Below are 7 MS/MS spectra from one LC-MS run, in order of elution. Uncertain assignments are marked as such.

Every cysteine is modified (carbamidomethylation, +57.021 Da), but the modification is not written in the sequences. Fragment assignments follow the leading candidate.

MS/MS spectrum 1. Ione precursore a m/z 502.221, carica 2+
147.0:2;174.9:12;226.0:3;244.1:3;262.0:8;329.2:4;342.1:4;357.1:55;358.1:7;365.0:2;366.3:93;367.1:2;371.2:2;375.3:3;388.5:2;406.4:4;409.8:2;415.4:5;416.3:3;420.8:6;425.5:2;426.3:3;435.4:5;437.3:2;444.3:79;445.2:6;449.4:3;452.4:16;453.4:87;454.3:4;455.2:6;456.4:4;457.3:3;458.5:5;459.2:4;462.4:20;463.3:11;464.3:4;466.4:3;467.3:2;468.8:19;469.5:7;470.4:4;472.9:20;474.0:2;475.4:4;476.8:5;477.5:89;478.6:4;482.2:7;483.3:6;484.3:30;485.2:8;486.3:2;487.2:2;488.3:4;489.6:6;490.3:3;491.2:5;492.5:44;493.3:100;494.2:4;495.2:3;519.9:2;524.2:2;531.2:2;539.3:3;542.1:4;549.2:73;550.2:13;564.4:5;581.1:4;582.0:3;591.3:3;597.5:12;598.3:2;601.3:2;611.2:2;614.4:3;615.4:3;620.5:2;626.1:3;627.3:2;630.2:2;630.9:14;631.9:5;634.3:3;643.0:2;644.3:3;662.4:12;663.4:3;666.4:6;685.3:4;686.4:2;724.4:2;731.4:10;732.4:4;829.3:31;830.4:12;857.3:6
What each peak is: y2+ +DK 262.0 | y3+ +I 375.3 | y4+ +S 462.4 | y5+ +S 549.2 | y6+ +I 662.4 | y7+ +S[Phospho] 829.3 | b2+ +SS 174.9 | b3+ +S[Phospho] 342.1 | b5+ +IS 542.1 | b8+ +SID 857.3 | y7-H3PO4+ 731.4 | y7-H3PO4++ 366.3 | b4-H3PO4+ 357.1 | b6-H2O+ 611.2 | p-H3PO4++ 453.4 | p-H2O++ 493.3 | y5+ M+1 550.2 | y6+ M+1 663.4 | y7-H3PO4+ M+1 732.4 | y7+ M+1 830.4
Assignment: SSS[Phospho]ISSIDK (confidence 99%)
Modifications: phosphorylation on S3; Intensity explained: 48%; Cleavages seen: 7 of 8; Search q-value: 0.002; Observed mass: 1002.427 Da

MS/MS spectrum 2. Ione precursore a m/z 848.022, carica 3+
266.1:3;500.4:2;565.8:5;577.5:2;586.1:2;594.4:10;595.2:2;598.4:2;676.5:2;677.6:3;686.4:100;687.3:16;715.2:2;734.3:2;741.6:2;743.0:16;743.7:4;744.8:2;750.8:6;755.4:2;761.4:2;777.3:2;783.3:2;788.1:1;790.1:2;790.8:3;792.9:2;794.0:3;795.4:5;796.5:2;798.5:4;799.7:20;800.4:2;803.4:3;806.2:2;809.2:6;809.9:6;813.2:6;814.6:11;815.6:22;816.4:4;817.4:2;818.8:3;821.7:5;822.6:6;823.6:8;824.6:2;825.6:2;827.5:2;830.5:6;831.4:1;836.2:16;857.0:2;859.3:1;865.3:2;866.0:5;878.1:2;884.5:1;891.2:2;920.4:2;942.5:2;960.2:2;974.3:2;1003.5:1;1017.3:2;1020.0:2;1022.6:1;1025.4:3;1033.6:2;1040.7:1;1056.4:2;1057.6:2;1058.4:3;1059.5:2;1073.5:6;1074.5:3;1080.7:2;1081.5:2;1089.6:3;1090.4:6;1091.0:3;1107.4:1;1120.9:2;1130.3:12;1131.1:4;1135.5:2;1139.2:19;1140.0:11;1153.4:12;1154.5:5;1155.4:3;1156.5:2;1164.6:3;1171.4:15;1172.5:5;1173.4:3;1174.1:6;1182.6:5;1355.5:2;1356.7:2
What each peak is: y2+ +SC 266.1 | y10+ 1130.3 | y10++ 565.8 | y11++ +G 594.4 | y13++ +PS 686.4 | y14++ +L 743.0 | y16++ +GT 821.7 | y22++ 1164.6 | b7+ 813.2 | b10+ +SGT 1058.4 | b11+ +L 1171.4 | b21++ 1089.6 | b22++ +V 1139.2 | b23++ +S 1182.6 | b10-H3PO4+ 960.2 | b11-H3PO4+ 1073.5 | b11-H2O+ 1153.4 | p-H3PO4+++ 815.6 | b10+ M+1 1059.5 | b11-H3PO4+ M+1 1074.5 | y10+ M+1 1131.1 | b11-H2O+ M+1 1154.5 | b11+ M+1 1172.5
Assignment: TLSQS[Phospho]SESGTLPSGPPGHTM[Oxidation]EVSC (confidence 45%); or TLS[Phospho]QSSESGTLPSGPPGHTM[Oxidation]EVSC (confidence 25%); or TLSQSS[Phospho]ESGTLPSGPPGHTM[Oxidation]EVSC (confidence 20%)
Observed mass: 2541.044 Da

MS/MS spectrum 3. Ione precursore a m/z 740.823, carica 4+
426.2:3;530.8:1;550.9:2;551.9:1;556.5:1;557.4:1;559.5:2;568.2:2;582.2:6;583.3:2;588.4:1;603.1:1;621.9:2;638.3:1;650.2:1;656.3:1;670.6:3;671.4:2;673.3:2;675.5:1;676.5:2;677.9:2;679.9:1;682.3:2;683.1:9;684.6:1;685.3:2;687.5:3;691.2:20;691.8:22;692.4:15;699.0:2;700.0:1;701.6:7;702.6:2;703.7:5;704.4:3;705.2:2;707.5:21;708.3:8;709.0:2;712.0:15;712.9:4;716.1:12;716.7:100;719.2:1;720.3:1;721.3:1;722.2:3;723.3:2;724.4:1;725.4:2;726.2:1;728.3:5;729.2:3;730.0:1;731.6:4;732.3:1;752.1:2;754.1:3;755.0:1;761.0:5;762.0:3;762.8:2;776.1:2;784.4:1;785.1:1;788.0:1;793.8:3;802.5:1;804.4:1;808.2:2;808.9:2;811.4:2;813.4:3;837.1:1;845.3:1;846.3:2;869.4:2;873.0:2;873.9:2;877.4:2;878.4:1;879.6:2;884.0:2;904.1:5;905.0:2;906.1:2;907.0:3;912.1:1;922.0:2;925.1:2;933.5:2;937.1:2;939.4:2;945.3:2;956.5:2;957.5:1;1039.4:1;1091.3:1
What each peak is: y6+ 582.2 | y13++ 699.0 | y19+++ 707.5 | b15-H3PO4++ 873.0 | p-H3PO4++++ 716.7 | y6+ M+1 583.3
Assignment: KES[Phospho]LSESRDLDGS[Phospho]YDQLTGHPPGPSK (confidence 40%); or KESLS[Phospho]ESRDLDGS[Phospho]YDQLTGHPPGPSK (confidence 30%); or KESLSES[Phospho]RDLDGS[Phospho]YDQLTGHPPGPSK (confidence 20%)
Observed mass: 2959.263 Da

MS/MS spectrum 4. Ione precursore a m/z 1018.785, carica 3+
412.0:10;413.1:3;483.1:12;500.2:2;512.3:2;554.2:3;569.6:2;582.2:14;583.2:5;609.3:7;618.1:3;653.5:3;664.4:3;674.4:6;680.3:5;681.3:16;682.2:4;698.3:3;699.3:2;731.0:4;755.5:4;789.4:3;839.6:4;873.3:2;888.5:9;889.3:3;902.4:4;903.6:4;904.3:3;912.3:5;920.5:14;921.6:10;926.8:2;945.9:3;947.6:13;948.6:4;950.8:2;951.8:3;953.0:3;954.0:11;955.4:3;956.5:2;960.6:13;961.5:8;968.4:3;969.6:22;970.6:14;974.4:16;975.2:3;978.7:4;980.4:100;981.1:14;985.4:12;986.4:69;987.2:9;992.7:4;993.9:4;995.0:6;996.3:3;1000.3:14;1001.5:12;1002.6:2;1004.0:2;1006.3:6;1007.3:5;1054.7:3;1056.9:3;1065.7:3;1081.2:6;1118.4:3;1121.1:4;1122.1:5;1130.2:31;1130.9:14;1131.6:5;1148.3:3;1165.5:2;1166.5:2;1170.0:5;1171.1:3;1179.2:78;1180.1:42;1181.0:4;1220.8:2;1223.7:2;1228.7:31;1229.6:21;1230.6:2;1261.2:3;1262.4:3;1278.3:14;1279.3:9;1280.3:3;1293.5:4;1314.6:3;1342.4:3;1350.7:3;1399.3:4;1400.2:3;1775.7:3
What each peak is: y4+ 512.3 | y5+ +P 609.3 | y16+ 1775.7 | y16++ 888.5 | y17++ +D 945.9 | y18++ +G 974.4 | y22++ 1179.2 | y23++ +V 1228.7 | y24++ +V 1278.3 | y27++ +NGA 1399.3 | b5+ 500.2 | b7+ +VV 698.3 | y8-H3PO4+ 912.3 | y16-H3PO4++ 839.6 | b4-NH3+ 412.0 | b5-NH3+ 483.1 | b6-NH3+ 582.2 | b7-H2O+ 680.3 | b7-NH3+ 681.3 | y22-H3PO4++ or y21++ 1130.2 | p-H3PO4+++ 986.4 | b4-NH3+ M+1 413.1 | b6-NH3+ M+1 583.2 | b7-NH3+ M+1 682.2
Assignment: QENGAVVPLQAGDGEEGPAPQPHS[Phospho]PPS[Phospho]TK (confidence 65%); or QENGAVVPLQAGDGEEGPAPQPHS[Phospho]PPST[Phospho]K (confidence 30%)
Observed mass: 3053.333 Da

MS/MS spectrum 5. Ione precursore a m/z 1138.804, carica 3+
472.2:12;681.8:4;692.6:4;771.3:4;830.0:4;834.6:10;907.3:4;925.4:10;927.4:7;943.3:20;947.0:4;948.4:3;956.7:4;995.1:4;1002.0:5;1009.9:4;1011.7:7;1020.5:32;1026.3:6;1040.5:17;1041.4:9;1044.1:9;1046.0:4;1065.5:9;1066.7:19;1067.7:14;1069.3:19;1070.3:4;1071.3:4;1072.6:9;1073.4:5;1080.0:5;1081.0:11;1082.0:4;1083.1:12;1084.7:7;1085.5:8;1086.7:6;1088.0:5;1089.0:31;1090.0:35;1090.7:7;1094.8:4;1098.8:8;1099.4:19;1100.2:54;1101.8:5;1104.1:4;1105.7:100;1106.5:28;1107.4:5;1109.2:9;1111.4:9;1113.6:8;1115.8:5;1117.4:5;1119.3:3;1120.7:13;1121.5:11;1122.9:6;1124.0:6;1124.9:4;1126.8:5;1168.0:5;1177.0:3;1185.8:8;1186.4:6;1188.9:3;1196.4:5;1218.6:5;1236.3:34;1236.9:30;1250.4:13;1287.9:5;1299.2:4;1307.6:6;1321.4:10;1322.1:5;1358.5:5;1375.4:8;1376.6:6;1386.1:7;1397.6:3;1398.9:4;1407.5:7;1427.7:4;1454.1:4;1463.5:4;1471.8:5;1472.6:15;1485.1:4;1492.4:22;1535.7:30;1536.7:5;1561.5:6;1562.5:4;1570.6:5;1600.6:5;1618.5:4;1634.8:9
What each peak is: y4+ 472.2 | y9+ 1069.3 | y10+ +T[Phospho] 1250.4 | y13++ +CEQ 834.6 | y15++ +GE 927.4 | y17++ +GE 1020.5 | y21++ 1236.3 | y23++ +GI 1321.4 | y24++ +E 1386.1 | y26++ +PD 1492.4 | y27++ +S 1535.7 | b10+ 943.3 | b14+ 1375.4 | b16+ +GE 1561.5 | b17+ +G 1618.5 | b21++ 1083.1 | b26++ 1407.5 | b30++ 1634.8 | b10-H2O+ 925.4 | b11-H2O+ 1026.3 | p-H3PO4+++ 1105.7 | y9+ M+1 1070.3 | b16+ M+1 1562.5
Assignment: GSAESPDEGITTTEGEGECEQT[Phospho]PEELEPVEK (confidence 99%)
Modifications: phosphorylation on T22; Intensity explained: 38%; Cleavages seen: 14 of 30; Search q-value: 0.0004; Observed mass: 3413.390 Da

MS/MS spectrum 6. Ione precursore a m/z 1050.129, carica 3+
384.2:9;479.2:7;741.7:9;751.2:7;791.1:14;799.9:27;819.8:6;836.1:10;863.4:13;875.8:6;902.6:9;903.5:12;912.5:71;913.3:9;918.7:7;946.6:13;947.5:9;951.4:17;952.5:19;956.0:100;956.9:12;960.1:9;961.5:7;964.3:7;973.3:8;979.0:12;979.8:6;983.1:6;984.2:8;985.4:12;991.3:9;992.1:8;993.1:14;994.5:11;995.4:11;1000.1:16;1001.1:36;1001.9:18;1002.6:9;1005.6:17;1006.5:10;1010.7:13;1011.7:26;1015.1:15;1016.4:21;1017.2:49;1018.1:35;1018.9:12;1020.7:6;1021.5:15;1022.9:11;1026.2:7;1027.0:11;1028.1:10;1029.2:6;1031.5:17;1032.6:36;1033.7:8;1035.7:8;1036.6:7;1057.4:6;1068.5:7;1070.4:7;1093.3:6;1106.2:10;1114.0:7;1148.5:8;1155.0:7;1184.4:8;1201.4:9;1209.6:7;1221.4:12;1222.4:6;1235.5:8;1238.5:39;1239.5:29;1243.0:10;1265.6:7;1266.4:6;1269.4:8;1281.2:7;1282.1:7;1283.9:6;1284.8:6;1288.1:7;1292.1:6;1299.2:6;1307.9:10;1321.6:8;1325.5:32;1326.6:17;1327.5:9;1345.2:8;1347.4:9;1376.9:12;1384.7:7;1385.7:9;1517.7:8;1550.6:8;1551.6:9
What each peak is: y14++ 799.9 | y17++ +PGA 912.5 | y18++ +S 956.0 | y22++ 1148.5 | y23++ +A 1184.4 | y24++ +Y 1265.6 | y25++ +Y 1347.4 | b9+ 1068.5 | b11+ +GI 1238.5 | b12+ +S 1325.5 | b15+ +PGA 1550.6 | b17++ +PR 902.6 | b18++ +P 951.4 | b19++ +S 994.5 | b23++ 1243.0 | p-H3PO4+++ 1017.2 | b11+ M+1 1239.5 | b12+ M+1 1326.6 | b15+ M+1 1551.6
Assignment: QVVEYYASQGISPGAPRPST[Phospho]PAM[Oxidation]TPS[Phospho]PSP (confidence 15%); or QVVEYYASQGISPGAPRPSTPAM[Oxidation]TPS[Phospho]PS[Phospho]P (confidence 15%); or QVVEYYASQGISPGAPRPST[Phospho]PAM[Oxidation]T[Phospho]PSPSP (confidence 15%); or QVVEYYASQGISPGAPRPST[Phospho]PAM[Oxidation]TPSPS[Phospho]P (confidence 15%)
Observed mass: 3147.365 Da

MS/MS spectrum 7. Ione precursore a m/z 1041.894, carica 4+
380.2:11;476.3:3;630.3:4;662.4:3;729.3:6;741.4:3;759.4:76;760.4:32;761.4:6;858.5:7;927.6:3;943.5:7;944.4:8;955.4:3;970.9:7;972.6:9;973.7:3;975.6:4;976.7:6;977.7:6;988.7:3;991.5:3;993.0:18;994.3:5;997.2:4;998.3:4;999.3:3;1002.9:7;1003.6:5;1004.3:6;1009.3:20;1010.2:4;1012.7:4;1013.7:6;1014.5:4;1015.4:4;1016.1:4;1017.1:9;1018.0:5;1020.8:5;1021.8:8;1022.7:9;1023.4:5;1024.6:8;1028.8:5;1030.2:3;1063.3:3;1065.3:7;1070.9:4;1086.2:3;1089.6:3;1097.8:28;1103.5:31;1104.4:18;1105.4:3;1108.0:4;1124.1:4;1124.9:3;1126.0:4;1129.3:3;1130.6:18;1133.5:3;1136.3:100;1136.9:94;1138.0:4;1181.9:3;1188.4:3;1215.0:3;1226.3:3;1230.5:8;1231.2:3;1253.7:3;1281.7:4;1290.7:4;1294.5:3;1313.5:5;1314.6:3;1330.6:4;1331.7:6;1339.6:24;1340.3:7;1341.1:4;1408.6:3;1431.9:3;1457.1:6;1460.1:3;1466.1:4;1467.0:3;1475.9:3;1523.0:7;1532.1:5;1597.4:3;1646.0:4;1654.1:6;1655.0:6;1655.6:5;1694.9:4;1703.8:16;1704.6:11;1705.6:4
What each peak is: y4+ 476.3 | y6+ +GE 662.4 | y7+ +P 759.4 | y7++ 380.2 | y8+ +V 858.5 | y9+ +N 972.6 | y10+ +M 1103.5 | b7+ 944.4 | b19++ 1181.9 | b22++ +EGE 1339.6 | b29++ 1703.8 | y7-H2O+ 741.4 | b22-H3PO4++ 1290.7 | y7+ M+1 760.4 | y9+ M+1 973.7 | y10+ M+1 1104.4
Assignment: EETEYEYS[Phospho]GS[Phospho]EEEDDSHGEEGEPSSIMNVPGESTLR (confidence 15%); or EETEYEYSGS[Phospho]EEEDDS[Phospho]HGEEGEPSSIMNVPGESTLR (confidence 15%); or EETEYEYS[Phospho]GSEEEDDS[Phospho]HGEEGEPSSIMNVPGESTLR (confidence 15%)
Observed mass: 4163.547 Da

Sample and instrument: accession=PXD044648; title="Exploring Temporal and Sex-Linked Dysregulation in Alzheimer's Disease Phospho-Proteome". Taxonomy: Mus musculus. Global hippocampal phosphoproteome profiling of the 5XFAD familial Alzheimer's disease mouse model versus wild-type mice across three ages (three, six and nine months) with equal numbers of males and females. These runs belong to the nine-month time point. The sample: material: hippocampus; time: 9 months of age; extract: TiO2-enriched phosphopeptides. Digest: trypsin. How were the spectra acquired? On LTQ Orbitrap Elite, using CID. The fragment scans are low resolution (about ±0.5 m/z).